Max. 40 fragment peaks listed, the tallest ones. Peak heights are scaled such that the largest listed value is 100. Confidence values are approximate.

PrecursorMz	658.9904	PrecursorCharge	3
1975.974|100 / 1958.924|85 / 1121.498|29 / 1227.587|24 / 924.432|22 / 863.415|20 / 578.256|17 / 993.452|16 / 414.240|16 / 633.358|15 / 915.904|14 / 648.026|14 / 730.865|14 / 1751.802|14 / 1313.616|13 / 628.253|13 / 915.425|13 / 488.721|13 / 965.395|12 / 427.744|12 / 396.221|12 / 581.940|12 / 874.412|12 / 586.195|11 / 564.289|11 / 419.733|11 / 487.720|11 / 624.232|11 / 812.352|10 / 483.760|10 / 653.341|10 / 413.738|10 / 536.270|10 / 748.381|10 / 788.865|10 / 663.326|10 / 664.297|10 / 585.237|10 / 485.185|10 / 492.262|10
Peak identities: 427.744 = b8 2+, 487.720 = y8-H2O 2+, 492.262 = b9 2+, 633.358 = y5, 748.381 = y6, 863.415 = y7, 915.425 = y16-NH3 2+, 1121.498 = y9, 1227.587 = b11
Candidates, best first: {"KEGKPTNVEEDDPELFK": "90%"}
Modifications: none
Theoretical neutral mass: 1973.9582 Da
Matched intensity: 21%
Bond coverage: 5 of 16
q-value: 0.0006
Protein match: DnaJ homolog subfamily C member 8 (Dnajc8, Q6NZB0)
Residues: 143-159
Protein's organism: Mus musculus
Measured neutral mass: 1973.949 Da

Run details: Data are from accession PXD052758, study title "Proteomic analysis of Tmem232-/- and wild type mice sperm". The sample is from Mus musculus. Conditions of this sample: material: sperm from caudal epididymis; time: 8 weeks old; multiplexed genotypes: Tmem232 knockout and wild type. Proteins were cut into peptides with trypsin. Acquisition was done on timsTOF Pro. Multiply charged fragments may be listed at their singly charged m/z, since the data were charge-deconvoluted.